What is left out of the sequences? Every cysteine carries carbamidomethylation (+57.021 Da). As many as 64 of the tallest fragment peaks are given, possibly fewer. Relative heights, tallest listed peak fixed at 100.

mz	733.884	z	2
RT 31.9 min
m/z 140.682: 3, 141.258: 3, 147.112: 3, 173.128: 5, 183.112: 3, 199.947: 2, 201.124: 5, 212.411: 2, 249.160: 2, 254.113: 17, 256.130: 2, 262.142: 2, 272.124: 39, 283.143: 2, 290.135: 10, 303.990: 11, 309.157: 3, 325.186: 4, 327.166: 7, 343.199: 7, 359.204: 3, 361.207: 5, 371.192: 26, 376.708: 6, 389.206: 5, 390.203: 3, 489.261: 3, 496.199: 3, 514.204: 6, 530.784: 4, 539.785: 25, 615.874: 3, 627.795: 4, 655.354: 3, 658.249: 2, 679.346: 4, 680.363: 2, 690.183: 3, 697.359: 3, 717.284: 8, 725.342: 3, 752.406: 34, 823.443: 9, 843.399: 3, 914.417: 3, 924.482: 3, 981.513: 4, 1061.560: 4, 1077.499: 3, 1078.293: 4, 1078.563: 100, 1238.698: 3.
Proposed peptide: STTVPGTAPPAGAPSR (prob. 99%)
Chemical formula: C62H103N19O22 | Monoisotopic mass: 1465.7525 Da | Bonds covered: 8 of 15 | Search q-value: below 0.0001 | Neutral mass: 1465.753 Da | Order not fixed by the main ion series: S1-T3, P10-A13, P14-R16
Peak assignments: 359.204 y3; 655.354 y7; 752.406 y8; 376.708 y8++; 823.443 y9; 924.482 y10; 981.513 y11; 1078.563 y12; 539.785 y12++; 290.135 b3; 389.206 b4; 530.784 y12-H2O++; 272.124 b3-H2O; 371.192 b4-H2O; 697.359 b8-H2O; 262.142 a3; 361.207 a4; 173.128 int(TV-CO); 183.112 int(TV-H2O); 201.124 int(TV); 256.130 int(PGT); 327.166 int(PGTA)

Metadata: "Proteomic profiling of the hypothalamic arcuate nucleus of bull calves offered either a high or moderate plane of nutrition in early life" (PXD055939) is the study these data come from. The sample derives from Bos taurus. Sample conditions: material: hypothalamic arcuate nucleus. Protease used: trypsin. Instrument: Q Exactive HF; fragmentation: HCD.